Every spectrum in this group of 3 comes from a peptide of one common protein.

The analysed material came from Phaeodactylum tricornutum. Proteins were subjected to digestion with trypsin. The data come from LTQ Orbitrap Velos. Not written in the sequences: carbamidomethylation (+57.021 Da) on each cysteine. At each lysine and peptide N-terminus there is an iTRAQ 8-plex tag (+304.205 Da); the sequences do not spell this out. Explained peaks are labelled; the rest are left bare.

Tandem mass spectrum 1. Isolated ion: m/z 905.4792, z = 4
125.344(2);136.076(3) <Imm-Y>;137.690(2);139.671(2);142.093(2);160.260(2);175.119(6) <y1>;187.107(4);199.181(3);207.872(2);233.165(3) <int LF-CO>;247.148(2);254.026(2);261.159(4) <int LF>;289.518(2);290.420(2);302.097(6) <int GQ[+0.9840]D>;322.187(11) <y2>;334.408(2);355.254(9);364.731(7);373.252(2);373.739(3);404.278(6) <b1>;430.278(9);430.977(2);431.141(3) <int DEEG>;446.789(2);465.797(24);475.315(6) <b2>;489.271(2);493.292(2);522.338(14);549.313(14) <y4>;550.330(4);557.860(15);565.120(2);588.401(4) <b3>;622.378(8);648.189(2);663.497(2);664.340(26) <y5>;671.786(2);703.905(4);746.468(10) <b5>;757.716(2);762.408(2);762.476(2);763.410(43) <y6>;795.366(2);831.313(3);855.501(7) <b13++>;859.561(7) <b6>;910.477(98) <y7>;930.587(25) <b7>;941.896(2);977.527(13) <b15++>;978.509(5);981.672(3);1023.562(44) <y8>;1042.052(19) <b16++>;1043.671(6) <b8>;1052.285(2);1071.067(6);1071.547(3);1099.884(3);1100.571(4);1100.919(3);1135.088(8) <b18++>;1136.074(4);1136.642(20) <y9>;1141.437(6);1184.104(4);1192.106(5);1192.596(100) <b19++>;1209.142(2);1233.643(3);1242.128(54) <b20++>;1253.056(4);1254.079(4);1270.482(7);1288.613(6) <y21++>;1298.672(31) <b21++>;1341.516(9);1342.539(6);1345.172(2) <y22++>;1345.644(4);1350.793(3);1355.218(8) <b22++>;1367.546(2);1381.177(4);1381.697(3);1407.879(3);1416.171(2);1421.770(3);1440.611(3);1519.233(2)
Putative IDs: {"VALTGLAIAEYFRDEEGQ[+0.9840]DVLLFVDNIFR": 0.90}

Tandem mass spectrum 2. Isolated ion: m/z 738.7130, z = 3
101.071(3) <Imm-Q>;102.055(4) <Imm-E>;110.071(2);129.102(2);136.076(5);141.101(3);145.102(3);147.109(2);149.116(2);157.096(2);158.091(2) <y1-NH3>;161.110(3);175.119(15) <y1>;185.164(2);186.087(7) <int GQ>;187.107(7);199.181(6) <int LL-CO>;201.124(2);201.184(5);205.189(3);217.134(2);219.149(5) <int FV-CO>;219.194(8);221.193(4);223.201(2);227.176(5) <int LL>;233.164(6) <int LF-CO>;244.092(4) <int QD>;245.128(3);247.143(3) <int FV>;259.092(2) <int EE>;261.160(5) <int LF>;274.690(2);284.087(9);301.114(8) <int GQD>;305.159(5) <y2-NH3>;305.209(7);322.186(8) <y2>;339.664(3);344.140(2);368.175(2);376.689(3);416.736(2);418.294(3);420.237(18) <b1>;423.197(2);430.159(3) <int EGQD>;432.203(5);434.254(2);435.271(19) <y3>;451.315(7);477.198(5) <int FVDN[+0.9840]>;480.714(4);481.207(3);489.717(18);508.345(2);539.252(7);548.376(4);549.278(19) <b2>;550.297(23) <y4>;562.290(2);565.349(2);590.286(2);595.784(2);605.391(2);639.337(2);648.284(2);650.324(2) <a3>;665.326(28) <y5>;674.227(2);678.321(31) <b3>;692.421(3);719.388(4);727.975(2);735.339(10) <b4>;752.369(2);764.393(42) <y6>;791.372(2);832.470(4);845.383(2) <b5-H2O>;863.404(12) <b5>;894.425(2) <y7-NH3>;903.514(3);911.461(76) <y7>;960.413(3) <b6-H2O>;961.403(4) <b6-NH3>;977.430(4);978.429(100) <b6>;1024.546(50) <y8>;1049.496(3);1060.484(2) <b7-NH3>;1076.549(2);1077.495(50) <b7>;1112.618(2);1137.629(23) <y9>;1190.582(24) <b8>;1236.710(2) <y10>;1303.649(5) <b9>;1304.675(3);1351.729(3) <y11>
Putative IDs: {"DEEGQDVLLFVDN[+0.9840]IFR": 0.99}

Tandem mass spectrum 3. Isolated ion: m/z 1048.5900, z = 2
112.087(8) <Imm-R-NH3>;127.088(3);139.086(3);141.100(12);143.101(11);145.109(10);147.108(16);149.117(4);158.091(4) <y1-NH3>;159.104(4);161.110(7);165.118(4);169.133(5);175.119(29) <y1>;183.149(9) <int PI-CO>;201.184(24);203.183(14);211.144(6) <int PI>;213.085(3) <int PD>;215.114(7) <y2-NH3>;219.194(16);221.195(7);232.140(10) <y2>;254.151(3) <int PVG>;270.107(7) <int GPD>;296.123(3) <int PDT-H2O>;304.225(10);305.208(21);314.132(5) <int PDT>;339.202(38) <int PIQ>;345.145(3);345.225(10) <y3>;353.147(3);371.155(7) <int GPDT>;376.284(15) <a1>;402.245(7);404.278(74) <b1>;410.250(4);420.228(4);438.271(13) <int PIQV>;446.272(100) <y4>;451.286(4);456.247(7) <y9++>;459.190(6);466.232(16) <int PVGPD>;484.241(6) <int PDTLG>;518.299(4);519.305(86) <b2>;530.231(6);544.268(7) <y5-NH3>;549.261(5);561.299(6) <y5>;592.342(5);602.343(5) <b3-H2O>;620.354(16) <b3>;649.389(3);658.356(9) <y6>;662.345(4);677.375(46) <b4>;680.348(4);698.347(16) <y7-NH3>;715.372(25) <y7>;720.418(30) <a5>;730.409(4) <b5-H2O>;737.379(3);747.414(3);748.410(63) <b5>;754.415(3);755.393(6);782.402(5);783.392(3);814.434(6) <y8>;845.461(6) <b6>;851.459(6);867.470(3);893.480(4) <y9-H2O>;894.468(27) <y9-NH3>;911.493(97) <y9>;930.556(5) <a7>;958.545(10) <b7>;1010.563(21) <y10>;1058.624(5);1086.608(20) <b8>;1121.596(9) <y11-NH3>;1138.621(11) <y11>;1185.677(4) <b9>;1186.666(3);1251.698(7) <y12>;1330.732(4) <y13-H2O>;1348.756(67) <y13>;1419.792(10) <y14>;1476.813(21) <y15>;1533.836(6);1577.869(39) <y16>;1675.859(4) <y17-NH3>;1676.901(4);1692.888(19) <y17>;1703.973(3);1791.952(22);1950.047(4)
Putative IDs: {"VDTGAPIQVPVGPDTLGR": 0.99}

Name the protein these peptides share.
ATP synthase subunit beta (atpB, B7FS46).

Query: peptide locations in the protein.
VDTGAPIQVPVGPDTLGR (93-110), VALTGLAIAEYFRDEEGQDVLLFVDNIFR (258-286), DEEGQDVLLFVDNIFR (271-286).

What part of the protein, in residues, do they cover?
Coverage: 47 of 501 residues, 9%.